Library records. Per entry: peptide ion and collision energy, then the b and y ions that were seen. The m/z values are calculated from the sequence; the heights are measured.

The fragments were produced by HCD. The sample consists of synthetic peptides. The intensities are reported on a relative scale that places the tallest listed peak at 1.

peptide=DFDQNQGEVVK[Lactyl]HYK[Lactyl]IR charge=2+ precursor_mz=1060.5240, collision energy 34
Masse 175.119 Int. 0.34 <y1>
Masse 263.103 Int. 0.35 <b2>
Masse 288.203 Int. 0.15 <y2>
Masse 378.130 Int. 0.24 <b3>
Masse 488.319 Int. 0.29 <y3>
Masse 506.188 Int. 0.08 <b4>
Masse 593.851 Int. 0.05 <y8^2>
Masse 620.231 Int. 0.13 <b5>
Masse 651.382 Int. 0.54 <y4>
Masse 686.883 Int. 0.05 <y10^2>
Masse 748.290 Int. 0.08 <b6>
Masse 788.441 Int. 0.91 <y5>
Masse 805.311 Int. 0.04 <b7>
Masse 807.934 Int. 0.07 <y12^2>
Masse 871.963 Int. 0.05 <y13^2>
Masse 929.476 Int. 0.03 <y14^2>
Masse 934.354 Int. 0.04 <b8>
Masse 988.557 Int. 0.93 <y6>
Masse 1003.010 Int. 0.03 <y15^2>
Masse 1033.422 Int. 0.02 <b9>
Masse 1087.626 Int. 0.75 <y7>
Masse 1186.694 Int. 0.53 <y8>
Masse 1315.737 Int. 0.25 <y9>
Masse 1372.758 Int. 1.00 <y10>
Masse 1469.666 Int. 0.04 <b12>
Masse 1500.817 Int. 0.26 <y11>
Masse 1614.860 Int. 0.23 <y12>

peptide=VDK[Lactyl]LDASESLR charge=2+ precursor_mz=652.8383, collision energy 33
Masse 175.119 Int. 0.14 <y1>
Masse 215.103 Int. 0.06 <b2>
Masse 288.203 Int. 0.04 <y2>
Masse 375.235 Int. 0.08 <y3>
Masse 415.219 Int. 0.40 <b3>
Masse 504.278 Int. 0.04 <y4>
Masse 528.303 Int. 0.01 <b4>
Masse 545.791 Int. 0.04 <y9^2>
Masse 591.310 Int. 0.19 <y5>
Masse 662.347 Int. 0.43 <y6>
Masse 777.374 Int. 1.00 <y7>
Masse 890.458 Int. 0.69 <y8>
Masse 1090.574 Int. 0.13 <y9>
Masse 1205.601 Int. 0.12 <y10>

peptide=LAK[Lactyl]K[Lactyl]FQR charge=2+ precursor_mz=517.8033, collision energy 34
Masse 175.119 Int. 0.29 <y1>
Masse 185.128 Int. 0.16 <b2>
Masse 303.178 Int. 0.16 <y2>
Masse 325.685 Int. 0.01 <y4^2>
Masse 385.245 Int. 0.21 <b3>
Masse 425.743 Int. 0.31 <y5^2>
Masse 450.246 Int. 0.50 <y3>
Masse 461.261 Int. 0.09 <y6^2>
Masse 585.361 Int. 0.03 <b4>
Masse 650.362 Int. 0.90 <y4>
Masse 850.478 Int. 1.00 <y5>
Masse 921.515 Int. 0.81 <y6>

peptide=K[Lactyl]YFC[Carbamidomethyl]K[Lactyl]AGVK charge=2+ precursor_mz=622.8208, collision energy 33
Masse 147.113 Int. 1.00 <y1>
Masse 246.181 Int. 0.09 <y2>
Masse 303.203 Int. 0.30 <y3>
Masse 364.187 Int. 0.47 <b2>
Masse 374.240 Int. 0.54 <y4>
Masse 511.255 Int. 0.28 <b3>
Masse 574.356 Int. 0.35 <y5>

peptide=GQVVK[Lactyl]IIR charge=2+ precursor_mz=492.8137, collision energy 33
Masse 175.119 Int. 0.21 <y1>
Masse 186.087 Int. 0.82 <b2>
Masse 285.156 Int. 0.18 <b3>
Masse 288.203 Int. 0.13 <y2>
Masse 301.205 Int. 0.01 <y4^2>
Masse 350.739 Int. 0.08 <y5^2>
Masse 384.224 Int. 0.01 <b4>
Masse 400.274 Int. 0.01 <y6^2>
Masse 401.287 Int. 0.21 <y3>
Masse 601.403 Int. 0.68 <y4>
Masse 700.472 Int. 1.00 <y5>
Masse 799.540 Int. 1.00 <y6>

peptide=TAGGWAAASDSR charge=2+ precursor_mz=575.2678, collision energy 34
Masse 173.092 Int. 0.22 <b2>
Masse 175.119 Int. 1.00 <y1>
Masse 230.114 Int. 0.08 <b3>
Masse 262.151 Int. 0.37 <y2>
Masse 287.135 Int. 0.11 <b4>
Masse 464.210 Int. 0.09 <y4>
Masse 535.247 Int. 0.17 <y5>
Masse 544.251 Int. 0.05 <b6>
Masse 606.284 Int. 0.39 <y6>
Masse 677.321 Int. 0.56 <y7>
Masse 863.401 Int. 0.10 <y8>
Masse 977.444 Int. 0.47 <y10>

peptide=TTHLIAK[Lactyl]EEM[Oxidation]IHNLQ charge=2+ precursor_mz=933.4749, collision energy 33
Masse 147.076 Int. 0.06 <y1>
Masse 260.160 Int. 0.05 <y2>
Masse 340.162 Int. 1.00 <b3>
Masse 374.203 Int. 0.03 <y3>
Masse 453.246 Int. 0.83 <b4>
Masse 511.262 Int. 0.32 <y4>
Masse 566.330 Int. 0.29 <b5>
Masse 637.367 Int. 0.15 <b6>
Masse 746.877 Int. 0.04 <b12^2>
Masse 803.898 Int. 0.12 <b13^2>
Masse 832.427 Int. 0.06 <y13^2>
Masse 837.483 Int. 0.13 <b7>
Masse 900.424 Int. 0.06 <y7>
Masse 966.525 Int. 0.04 <b8>
Masse 1029.467 Int. 0.07 <y8>
Masse 1095.568 Int. 0.11 <b9>
Masse 1229.583 Int. 0.10 <y9>
Masse 1242.604 Int. 0.07 <b10>
Masse 1300.620 Int. 0.18 <y10>
Masse 1355.688 Int. 0.04 <b11>
Masse 1413.704 Int. 0.15 <y11>
Masse 1526.788 Int. 0.08 <y12>